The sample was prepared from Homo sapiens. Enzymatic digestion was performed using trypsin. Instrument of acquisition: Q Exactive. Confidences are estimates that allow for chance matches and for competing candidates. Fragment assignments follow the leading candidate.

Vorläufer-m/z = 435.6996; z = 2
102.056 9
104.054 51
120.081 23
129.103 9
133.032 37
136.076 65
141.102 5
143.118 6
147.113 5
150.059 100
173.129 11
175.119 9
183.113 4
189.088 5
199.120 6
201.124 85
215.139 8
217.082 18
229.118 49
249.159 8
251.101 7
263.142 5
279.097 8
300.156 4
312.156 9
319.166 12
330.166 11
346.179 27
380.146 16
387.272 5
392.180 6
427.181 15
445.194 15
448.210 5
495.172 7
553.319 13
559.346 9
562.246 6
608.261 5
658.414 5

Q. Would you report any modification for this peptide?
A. No modification to report.

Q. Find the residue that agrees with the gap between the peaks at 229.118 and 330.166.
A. Between the peaks lies a gap of 101.048, matching threonine (T), for which the residue mass is 101.048.

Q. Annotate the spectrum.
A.
m/z 150.06: y1
m/z 201.12: a2
m/z 136.08: immonium Y
m/z 104.05: immonium M
m/z 229.12: b2
m/z 217.08: internal-TD
m/z 380.15: internal-TDY
m/z 445.19: b4
m/z 330.17: b3
m/z 312.16: b3-H2O
m/z 215.14: internal-LT
m/z 279.10: internal-DY
m/z 251.10: internal-DY-CO
m/z 392.18: internal-DYL
m/z 189.09: internal-TD-CO
m/z 608.26: b5
m/z 263.14: y2

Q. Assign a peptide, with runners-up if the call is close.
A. DLTDYLM 98%